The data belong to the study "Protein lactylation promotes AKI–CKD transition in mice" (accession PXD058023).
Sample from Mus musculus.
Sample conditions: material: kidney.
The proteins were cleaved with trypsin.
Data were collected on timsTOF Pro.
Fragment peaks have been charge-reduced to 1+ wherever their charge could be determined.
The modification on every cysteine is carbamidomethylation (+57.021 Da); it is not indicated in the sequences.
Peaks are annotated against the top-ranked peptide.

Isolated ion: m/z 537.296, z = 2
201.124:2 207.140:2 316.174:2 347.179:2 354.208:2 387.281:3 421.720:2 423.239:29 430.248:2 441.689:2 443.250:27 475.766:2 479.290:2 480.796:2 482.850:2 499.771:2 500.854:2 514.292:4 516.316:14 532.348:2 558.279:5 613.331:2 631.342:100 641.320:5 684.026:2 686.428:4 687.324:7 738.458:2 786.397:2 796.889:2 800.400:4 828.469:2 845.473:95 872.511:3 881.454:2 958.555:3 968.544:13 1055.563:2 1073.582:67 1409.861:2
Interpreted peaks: y4 516.316, y5 631.342, y5(2+) 316.174, y6 845.473, y6(2+) 423.239, y7 958.555, b3 443.250, b4 558.279, b5 687.324, b6 800.400, y5-H2O 613.331, b7-H2O 881.454, a2 201.124, p 1073.582
ID: DLK[+86.0368]DEIVR (prob. 0.90)
Mods: hydroxyisobutyrylation on K3; Calculated monoisotopic mass: 1072.5764 Da; Protein: Desmoplakin (Dsp, E9Q557); Protein positions: 1260-1267; Order not shown by the fragments: V7-R8